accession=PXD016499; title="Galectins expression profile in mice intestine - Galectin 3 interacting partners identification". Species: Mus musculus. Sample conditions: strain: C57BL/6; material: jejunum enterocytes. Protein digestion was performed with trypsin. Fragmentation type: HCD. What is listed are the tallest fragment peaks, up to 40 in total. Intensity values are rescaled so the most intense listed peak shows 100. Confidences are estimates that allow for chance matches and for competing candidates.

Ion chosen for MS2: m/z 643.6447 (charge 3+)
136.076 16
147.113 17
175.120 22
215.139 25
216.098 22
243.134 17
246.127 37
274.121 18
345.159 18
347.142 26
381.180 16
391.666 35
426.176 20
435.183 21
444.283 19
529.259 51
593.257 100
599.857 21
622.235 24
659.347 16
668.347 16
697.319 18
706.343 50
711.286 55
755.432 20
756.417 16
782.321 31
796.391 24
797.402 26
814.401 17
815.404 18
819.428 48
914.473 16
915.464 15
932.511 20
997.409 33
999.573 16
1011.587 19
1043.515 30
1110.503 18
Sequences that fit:
1) HC[+57.0215]ASPSAASQLILPDSM[+15.9949]K [99%]
Modifications: carbamidomethylation on C2 and oxidation on M17; Formula: C80H133N23O28S2; Calculated monoisotopic mass: 1927.9132 Da; Precursor mass error: -0.5 ppm; Share of listed intensity explained: 60%; Bonds covered: 9 of 17; Order not fixed by the main ion series: H1-A7, P14-D15, S16-M17
What each peak is: 147.11 y1, 216.10 int SQ, 345.16 y6-NH3++, 347.14 b7-H2O++, 381.18 y3, 391.67 b8++, 426.18 b9-H2O++, 435.18 b9++, 529.26 y5-CH4SO, 593.26 y5, 622.24 b6-H2O, 706.34 y6, 711.29 b7, 755.43 y7-CH4SO, 782.32 b8, 819.43 y7, 932.51 y8, 997.41 b10, 1110.50 b11